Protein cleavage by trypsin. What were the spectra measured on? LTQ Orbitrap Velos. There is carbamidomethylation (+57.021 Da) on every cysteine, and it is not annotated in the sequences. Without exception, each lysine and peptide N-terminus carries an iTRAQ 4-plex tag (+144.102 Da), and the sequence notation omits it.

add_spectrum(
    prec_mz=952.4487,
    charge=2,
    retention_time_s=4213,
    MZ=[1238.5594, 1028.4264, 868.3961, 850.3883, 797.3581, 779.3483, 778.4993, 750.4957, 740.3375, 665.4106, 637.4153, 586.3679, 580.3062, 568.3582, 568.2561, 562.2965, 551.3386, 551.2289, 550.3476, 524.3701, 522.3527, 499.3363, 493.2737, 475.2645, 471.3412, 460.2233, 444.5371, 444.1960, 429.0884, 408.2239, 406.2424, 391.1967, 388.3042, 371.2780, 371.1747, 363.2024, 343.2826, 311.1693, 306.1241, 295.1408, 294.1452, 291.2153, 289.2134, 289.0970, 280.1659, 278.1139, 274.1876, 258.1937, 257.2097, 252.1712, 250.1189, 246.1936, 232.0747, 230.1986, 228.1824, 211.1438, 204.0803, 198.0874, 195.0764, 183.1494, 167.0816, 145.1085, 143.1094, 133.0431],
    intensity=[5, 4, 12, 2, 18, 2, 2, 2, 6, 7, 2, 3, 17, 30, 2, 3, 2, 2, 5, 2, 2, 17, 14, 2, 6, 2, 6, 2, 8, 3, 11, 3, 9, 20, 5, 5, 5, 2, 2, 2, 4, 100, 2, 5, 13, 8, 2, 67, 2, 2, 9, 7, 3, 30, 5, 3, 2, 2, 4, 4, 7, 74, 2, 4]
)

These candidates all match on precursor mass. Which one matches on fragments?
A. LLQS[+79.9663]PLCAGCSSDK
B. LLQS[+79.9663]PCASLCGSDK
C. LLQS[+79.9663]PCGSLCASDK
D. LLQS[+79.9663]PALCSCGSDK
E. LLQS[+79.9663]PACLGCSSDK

Choose A, LLQS[+79.9663]PLCAGCSSDK. Matched fragment ions of the b and y series: 12 for A, 7 for B, 7 for C, 8 for D and 10 for E.

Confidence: confident, 99%
Interpreted peaks: 133.0431 (immonium C(cam)), 145.1085 (whole tag), 183.1494 (PL-CO internal), 204.0803 (CA-CO internal), 211.1438 (PL internal), 230.1986 (a1), 232.0747 (CA internal), 258.1937 (b1), 274.1876 (y1-NH3), 289.0970 (CAG internal), 291.2153 (y1), 343.2826 (a2), 371.1747 (PLC internal), 371.2780 (b2), 406.2424 (y2), 471.3412 (a3), 475.2645 (y3-H2O), 493.2737 (y3), 499.3363 (b3), 562.2965 (y4-H2O), 568.3582 (b4-H3PO4), 580.3062 (y4), 665.4106 (b5-H3PO4), 740.3375 (y5), 778.4993 (b6-H3PO4), 779.3483 (y6-H2O), 797.3581 (y6), 850.3883 (y7-H2O), 868.3961 (y7), 1028.4264 (y8), 1238.5594 (y10)